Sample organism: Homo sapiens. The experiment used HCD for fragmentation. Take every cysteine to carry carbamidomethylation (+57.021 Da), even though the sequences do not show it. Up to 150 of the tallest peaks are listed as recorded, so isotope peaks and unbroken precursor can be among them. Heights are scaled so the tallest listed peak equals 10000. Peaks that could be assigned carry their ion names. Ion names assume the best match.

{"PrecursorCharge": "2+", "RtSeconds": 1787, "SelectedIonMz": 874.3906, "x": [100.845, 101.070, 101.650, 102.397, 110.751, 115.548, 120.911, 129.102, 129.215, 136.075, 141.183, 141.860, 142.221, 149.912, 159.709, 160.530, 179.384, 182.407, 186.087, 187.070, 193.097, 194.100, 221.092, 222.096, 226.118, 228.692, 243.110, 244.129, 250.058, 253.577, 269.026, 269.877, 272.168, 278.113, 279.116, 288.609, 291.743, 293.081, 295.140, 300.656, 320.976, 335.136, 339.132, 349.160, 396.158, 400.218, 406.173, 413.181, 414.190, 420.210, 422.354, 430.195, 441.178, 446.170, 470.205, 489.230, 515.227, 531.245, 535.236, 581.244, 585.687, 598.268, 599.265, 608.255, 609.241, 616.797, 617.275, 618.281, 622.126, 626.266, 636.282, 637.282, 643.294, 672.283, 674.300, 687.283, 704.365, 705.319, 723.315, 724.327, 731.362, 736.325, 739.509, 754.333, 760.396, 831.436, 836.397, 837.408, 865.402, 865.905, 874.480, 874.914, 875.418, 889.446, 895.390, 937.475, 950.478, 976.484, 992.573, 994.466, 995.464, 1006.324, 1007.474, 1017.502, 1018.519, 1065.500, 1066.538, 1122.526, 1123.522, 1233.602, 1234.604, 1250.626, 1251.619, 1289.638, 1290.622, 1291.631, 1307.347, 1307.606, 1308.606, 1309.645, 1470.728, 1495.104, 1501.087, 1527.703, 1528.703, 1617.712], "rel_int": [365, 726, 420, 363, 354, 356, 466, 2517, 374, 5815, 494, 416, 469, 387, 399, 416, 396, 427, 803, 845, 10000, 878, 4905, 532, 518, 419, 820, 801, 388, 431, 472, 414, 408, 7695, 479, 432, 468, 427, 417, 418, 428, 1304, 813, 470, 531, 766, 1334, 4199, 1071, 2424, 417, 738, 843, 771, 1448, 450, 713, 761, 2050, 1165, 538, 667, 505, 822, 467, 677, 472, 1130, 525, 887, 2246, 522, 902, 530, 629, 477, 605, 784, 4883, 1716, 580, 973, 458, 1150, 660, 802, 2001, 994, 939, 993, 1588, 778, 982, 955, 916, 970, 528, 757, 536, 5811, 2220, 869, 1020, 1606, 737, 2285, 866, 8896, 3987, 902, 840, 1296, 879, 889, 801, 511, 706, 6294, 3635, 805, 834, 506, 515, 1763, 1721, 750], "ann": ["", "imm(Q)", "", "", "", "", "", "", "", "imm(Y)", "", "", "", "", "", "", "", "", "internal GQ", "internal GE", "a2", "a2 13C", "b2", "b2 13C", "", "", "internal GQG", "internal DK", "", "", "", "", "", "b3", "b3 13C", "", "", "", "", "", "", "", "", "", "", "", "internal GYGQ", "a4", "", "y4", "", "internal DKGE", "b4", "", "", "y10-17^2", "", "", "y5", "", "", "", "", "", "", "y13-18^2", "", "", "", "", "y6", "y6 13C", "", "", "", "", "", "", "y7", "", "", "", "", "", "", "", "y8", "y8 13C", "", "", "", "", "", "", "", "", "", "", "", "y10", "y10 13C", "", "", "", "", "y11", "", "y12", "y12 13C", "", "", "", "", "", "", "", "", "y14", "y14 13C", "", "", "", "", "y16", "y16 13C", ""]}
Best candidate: GYGYGQGAGTLSTDKGES
Conf.: 99%
PTMs: none; Precursor mass error: -1.7 ppm; Share of listed intensity explained: 59%; From protein: Cysteine and glycine-rich protein 1 (CSRP1, P21291); Taxon: Homo sapiens; Residues whose order the peaks leave open: G1-Y2, G5-Q6, G9-T10, K15-S18